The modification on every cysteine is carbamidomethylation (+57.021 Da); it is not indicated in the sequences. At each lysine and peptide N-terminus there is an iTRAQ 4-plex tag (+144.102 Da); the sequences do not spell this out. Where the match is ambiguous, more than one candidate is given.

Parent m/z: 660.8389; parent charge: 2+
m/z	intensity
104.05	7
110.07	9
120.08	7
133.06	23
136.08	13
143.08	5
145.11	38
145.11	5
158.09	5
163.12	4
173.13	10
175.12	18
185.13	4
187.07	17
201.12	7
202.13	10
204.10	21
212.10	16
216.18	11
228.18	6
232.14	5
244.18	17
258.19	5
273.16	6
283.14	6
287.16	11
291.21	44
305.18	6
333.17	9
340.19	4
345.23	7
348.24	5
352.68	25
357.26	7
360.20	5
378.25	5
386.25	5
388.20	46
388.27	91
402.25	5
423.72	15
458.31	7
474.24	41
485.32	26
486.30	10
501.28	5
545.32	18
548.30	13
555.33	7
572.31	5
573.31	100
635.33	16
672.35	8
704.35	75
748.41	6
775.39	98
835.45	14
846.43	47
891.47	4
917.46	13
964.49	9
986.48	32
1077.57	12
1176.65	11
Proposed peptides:
1) SQNVMAAASIAN (firm)
Modified residues: only the fixed ones | Error: +0.5 ppm | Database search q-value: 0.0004 | Species: Mus musculus | Measured neutral mass: 1319.663 Da | Peptide ends: one end was not made by the enzyme | Residues the ladder does not order: S9-I10
Interpreted peaks: y1 (133.06); y2 (204.10); b1 (232.14); b2 (360.20); b3 (474.24); b4 (573.31); b5 (704.35); b6 (775.39); b7 (846.43); b8 (917.46); y2-17 (187.07); b9-18 (986.48); a4 (545.32); internal-AA (143.08); internal-SI-28 (173.13); internal-IA (185.13); internal-SI (201.12); Imm-M (104.05); whole tag (145.11)

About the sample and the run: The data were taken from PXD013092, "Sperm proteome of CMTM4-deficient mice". Sample: Mus musculus. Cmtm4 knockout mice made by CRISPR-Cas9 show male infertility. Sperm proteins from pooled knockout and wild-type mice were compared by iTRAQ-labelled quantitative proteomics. The protein sample was treated with trypsin for digestion. Measurements were performed with Q Exactive as the instrument.